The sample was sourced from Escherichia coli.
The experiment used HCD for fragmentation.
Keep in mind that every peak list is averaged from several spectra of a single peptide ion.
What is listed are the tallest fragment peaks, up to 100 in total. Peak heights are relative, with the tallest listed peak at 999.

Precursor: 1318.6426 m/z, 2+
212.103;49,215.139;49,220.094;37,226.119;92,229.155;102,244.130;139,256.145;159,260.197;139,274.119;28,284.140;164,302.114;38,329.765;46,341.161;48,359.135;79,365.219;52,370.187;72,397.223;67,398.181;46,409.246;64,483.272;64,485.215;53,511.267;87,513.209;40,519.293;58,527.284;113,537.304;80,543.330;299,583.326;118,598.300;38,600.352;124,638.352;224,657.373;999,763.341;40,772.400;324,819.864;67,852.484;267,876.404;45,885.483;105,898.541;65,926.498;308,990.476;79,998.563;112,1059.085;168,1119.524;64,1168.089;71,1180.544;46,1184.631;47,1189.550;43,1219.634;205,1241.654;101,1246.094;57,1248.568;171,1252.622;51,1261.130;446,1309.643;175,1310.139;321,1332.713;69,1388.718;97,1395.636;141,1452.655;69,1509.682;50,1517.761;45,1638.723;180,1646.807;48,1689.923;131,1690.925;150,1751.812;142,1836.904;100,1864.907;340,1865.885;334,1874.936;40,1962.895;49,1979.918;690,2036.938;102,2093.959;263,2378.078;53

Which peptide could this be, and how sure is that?
* DWGYQLAREEFGGELIDGGPWLK	99%

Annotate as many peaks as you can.
m/z 212.103: int. GGP
m/z 256.145: int. PW-CO
m/z 260.197: y2
m/z 274.119: a2
m/z 284.140: int. PW
m/z 302.114: b2
m/z 341.161: int. GPW
m/z 359.135: b3
m/z 397.223: int. PWL
m/z 398.181: int. GGPW
m/z 543.330: y4
m/z 583.326: y5-NH3
m/z 600.352: y5
m/z 657.373: y6
m/z 763.341: b6
m/z 772.400: y7
m/z 819.864: b14(2+)
m/z 876.404: b15(2+)
m/z 885.483: y8
m/z 990.476: b8
m/z 998.563: y9
m/z 1119.524: b9
m/z 1168.089: y21(2+)
m/z 1180.544: b21-NH3(2+)
m/z 1184.631: y11
m/z 1241.654: y12
m/z 1248.568: b10
m/z 1252.622: y22-NH3(2+)
m/z 1261.130: y22(2+)
m/z 1309.643: precursor-H2O(2+)
m/z 1310.139: precursor-NH3(2+)
m/z 1388.718: y13
m/z 1395.636: b11
m/z 1452.655: b12
m/z 1509.682: b13
m/z 1517.761: y14
m/z 1638.723: b14
m/z 1646.807: y15
m/z 1751.812: b15
m/z 1962.895: b17-NH3
m/z 1979.918: b17
m/z 2036.938: b18
m/z 2093.959: b19